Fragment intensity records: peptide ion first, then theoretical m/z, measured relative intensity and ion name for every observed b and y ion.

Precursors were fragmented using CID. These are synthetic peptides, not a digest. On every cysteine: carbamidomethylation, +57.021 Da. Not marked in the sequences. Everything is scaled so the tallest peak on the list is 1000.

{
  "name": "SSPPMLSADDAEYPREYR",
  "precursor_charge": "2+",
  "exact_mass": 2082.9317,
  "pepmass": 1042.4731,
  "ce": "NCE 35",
  "m_z": [338.182, 369.177, 467.225, 500.217, 599.778, 613.301, 623.326, 657.291, 700.333, 720.379, 736.326, 771.371, 792.868, 809.364, 858.388, 883.442, 886.398, 906.915, 955.417, 998.957, 1001.424, 1012.485, 1083.522, 1198.549, 1201.504, 1313.576, 1364.568, 1384.613, 1471.645, 1584.729, 1617.721, 1746.764, 1812.822, 1909.875],
  "i": [150, 10, 40, 20, 140, 80, 20, 20, 40, 130, 20, 40, 40, 50, 30, 450, 120, 70, 620, 50, 190, 70, 1000, 560, 60, 30, 20, 10, 40, 20, 50, 220, 20, 40],
  "assignment": ["y2", "b4", "y3", "b5", "y9++", "b6", "y4", "y10++", "b7", "y5", "y12++", "b8", "y13++", "b15++", "y14++", "y6", "b9", "y15++", "b17++", "y17++", "b10", "y7", "y8", "y9", "b12", "y10", "b13", "y11", "y12", "y13", "b15", "b16", "y15", "y16"]
}

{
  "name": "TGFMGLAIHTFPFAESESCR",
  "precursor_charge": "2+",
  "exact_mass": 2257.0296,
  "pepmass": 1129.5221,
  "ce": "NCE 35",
  "m_z": [422.182, 494.207, 551.224, 607.291, 615.266, 638.256, 678.328, 710.858, 734.320, 746.376, 767.299, 791.412, 826.380, 838.336, 882.922, 911.433, 928.471, 976.953, 985.404, 1029.519, 1042.466, 1050.488, 1078.998, 1082.457, 1176.587, 1229.526, 1273.640, 1330.573, 1420.708, 1467.632, 1491.745, 1580.716, 1620.788, 1651.753, 1764.837, 1821.859, 1836.863],
  "i": [40, 10, 20, 30, 10, 130, 110, 10, 30, 20, 60, 120, 40, 80, 20, 100, 240, 70, 100, 260, 10, 50, 30, 960, 240, 510, 20, 630, 50, 1000, 40, 300, 90, 160, 20, 20, 30],
  "assignment": ["y3", "b5", "y4", "b6", "y10++", "y5", "b7", "b13++", "y12++", "b14++", "y6", "b8", "y14++", "y7", "y15++", "y16++", "b9", "y17++", "y8", "b10", "b19++", "y18++", "y19++", "y9", "b11", "y10", "b12", "y11", "b13", "y12", "b14", "y13", "b15", "y14", "y15", "y16", "b17"]
}

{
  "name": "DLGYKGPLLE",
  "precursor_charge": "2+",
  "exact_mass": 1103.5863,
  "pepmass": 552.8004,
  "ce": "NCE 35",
  "m_z": [229.118, 261.145, 286.140, 422.732, 438.745, 449.203, 471.281, 479.274, 495.287, 528.303, 577.298, 634.320, 656.398, 819.461, 844.456, 876.483, 957.540],
  "i": [250, 260, 100, 20, 80, 210, 50, 390, 30, 170, 90, 40, 340, 130, 570, 1000, 850],
  "assignment": ["b2", "y2", "b3", "b8++", "y8++", "b4", "y4", "b9++", "y9++", "y5", "b5", "b6", "y6", "y7", "b8", "y8", "b9"]
}

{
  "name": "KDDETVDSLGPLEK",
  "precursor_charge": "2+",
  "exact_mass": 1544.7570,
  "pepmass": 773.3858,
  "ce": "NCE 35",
  "m_z": [244.129, 276.155, 359.156, 372.219, 389.239, 429.732, 445.691, 479.266, 486.292, 488.199, 502.233, 529.790, 530.743, 543.314, 579.270, 589.246, 594.311, 635.812, 651.825, 656.398, 688.315, 700.333, 709.338, 743.430, 803.342, 858.457, 890.374, 957.525, 1003.458, 1058.573, 1060.479, 1157.532, 1187.615, 1270.616, 1302.642, 1399.659, 1417.669],
  "i": [52, 73, 115, 31, 31, 21, 42, 21, 229, 104, 21, 10, 21, 500, 31, 62, 52, 21, 802, 177, 229, 62, 94, 1000, 573, 594, 73, 354, 323, 427, 240, 21, 240, 208, 292, 302, 438],
  "assignment": ["b2", "y2", "b3", "y7++", "y3", "y8++", "b8++", "y9++", "y4", "b4", "b9++", "y10++", "b10++", "y5", "b11++", "b5", "y11++", "b12++", "y12++", "y6", "b6", "b13++", "y13++", "y7", "b7", "y8", "b8", "y9", "b9", "y10", "b10", "b11", "y11", "b12", "y12", "b13", "y13"]
}

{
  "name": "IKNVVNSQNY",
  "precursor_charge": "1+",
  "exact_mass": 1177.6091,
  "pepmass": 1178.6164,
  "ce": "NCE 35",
  "m_z": [424.183, 455.298, 511.215, 554.366, 625.258, 668.409, 724.326, 755.441, 823.394, 883.500, 937.437, 997.543, 1065.532],
  "i": [40, 40, 40, 300, 140, 250, 140, 180, 50, 540, 100, 1000, 50],
  "assignment": ["y3", "b4", "y4", "b5", "y5", "b6", "y6", "b7", "y7", "b8", "y8", "b9", "y9"]
}

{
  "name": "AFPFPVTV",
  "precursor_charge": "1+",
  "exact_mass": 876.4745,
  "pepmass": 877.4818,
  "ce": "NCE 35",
  "m_z": [415.255, 463.234, 562.324, 659.376, 760.403],
  "i": [270, 20, 10, 1000, 110],
  "assignment": ["y4", "b4", "y5", "y6", "b7"]
}

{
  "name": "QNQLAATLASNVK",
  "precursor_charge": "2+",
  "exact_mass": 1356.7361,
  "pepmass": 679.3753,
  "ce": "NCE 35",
  "m_z": [243.109, 360.224, 371.167, 447.256, 484.251, 518.293, 555.289, 558.325, 615.346, 626.326, 631.377, 727.373, 732.425, 803.462, 840.457, 874.499, 911.495, 987.583, 998.527, 1112.569, 1115.642, 1211.638, 1229.685],
  "i": [100, 133, 100, 433, 200, 567, 200, 67, 67, 100, 300, 33, 700, 1000, 67, 967, 100, 367, 67, 33, 233, 100, 33],
  "assignment": ["b2", "y3", "b3", "y4", "b4", "y5", "b5", "y11++", "y12++", "b6", "y6", "b7", "y7", "y8", "b8", "y9", "b9", "y10", "b10", "b11", "y11", "b12", "y12"]
}

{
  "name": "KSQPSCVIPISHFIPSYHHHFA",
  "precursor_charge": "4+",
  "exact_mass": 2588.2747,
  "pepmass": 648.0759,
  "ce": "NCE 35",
  "m_z": [324.654, 344.193, 374.182, 394.192, 441.246, 450.734, 464.891, 493.902, 498.228, 499.260, 511.241, 528.278, 531.597, 532.285, 554.770, 555.802, 563.948, 593.647, 599.318, 601.642, 628.304, 634.665, 667.848, 688.308, 693.688, 696.833, 717.019, 739.374, 740.349, 741.382, 749.370, 785.060, 787.377, 792.057, 796.891, 797.924, 811.363, 821.067, 834.083, 845.418, 846.451, 898.395, 900.461, 901.960, 951.494, 971.498, 995.448, 997.514, 1108.532, 1123.552],
  "i": [10, 20, 20, 40, 10, 20, 20, 30, 40, 20, 30, 20, 20, 20, 40, 20, 340, 20, 30, 30, 20, 30, 20, 80, 20, 50, 10, 30, 90, 50, 130, 160, 250, 20, 40, 40, 10, 40, 30, 1000, 290, 20, 100, 70, 20, 20, 60, 10, 20, 30],
  "assignment": ["y5++", "b3", "y3", "b7++", "b4", "b8++", "y11+++", "y12+++", "y8++", "b9++", "y4", "b5", "y13+++", "b14+++", "y9++", "b10++", "y14+++", "b16+++", "b11++", "y15+++", "y10++", "y16+++", "b12++", "b6", "b18+++", "y11++", "y18+++", "b19+++", "y12++", "b13++", "y19+++", "b20+++", "b7", "y20+++", "y13++", "b14++", "y6", "y21+++", "b21+++", "y14++", "b15++", "y7", "b8", "y15++", "y16++", "b17++", "y8", "b9", "y9", "y19++"]
}

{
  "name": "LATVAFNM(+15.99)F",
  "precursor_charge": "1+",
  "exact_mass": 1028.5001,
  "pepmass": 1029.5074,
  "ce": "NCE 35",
  "m_z": [313.122, 427.165, 456.282, 574.233, 603.350, 645.270, 717.393, 744.339, 845.386, 864.428, 916.423],
  "i": [70, 340, 20, 540, 130, 1000, 190, 300, 470, 380, 30],
  "assignment": ["y2", "y3", "b5", "y4", "b6", "y5", "b7", "y6", "y7", "b8", "y8"]
}

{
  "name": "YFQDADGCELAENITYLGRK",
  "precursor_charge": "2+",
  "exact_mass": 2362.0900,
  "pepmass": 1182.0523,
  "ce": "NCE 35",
  "m_z": [360.235, 439.198, 473.319, 554.225, 582.822, 625.262, 636.383, 639.364, 737.430, 740.289, 783.901, 797.310, 812.412, 850.515, 869.925, 905.444, 957.341, 962.957, 964.557, 1026.986, 1086.383, 1093.600, 1100.521, 1109.000, 1164.637, 1199.467, 1270.505, 1277.721, 1399.547, 1406.764, 1513.590, 1566.794, 1623.816, 1626.674, 1738.843, 1809.880, 1890.785, 1924.907],
  "i": [30, 30, 90, 50, 20, 30, 180, 40, 270, 140, 60, 20, 130, 140, 120, 480, 50, 100, 350, 60, 80, 400, 70, 60, 1000, 30, 30, 240, 50, 160, 40, 50, 730, 90, 120, 60, 20, 50],
  "assignment": ["y3", "b3", "y4", "b4", "y10++", "b5", "y5", "y11++", "y6", "b6", "y13++", "b7", "y14++", "y7", "y15++", "y16++", "b8", "y17++", "y8", "y18++", "b9", "y9", "y19++", "b19++", "y10", "b10", "b11", "y11", "b12", "y12", "b13", "y13", "y14", "b14", "y15", "y16", "b16", "y17"]
}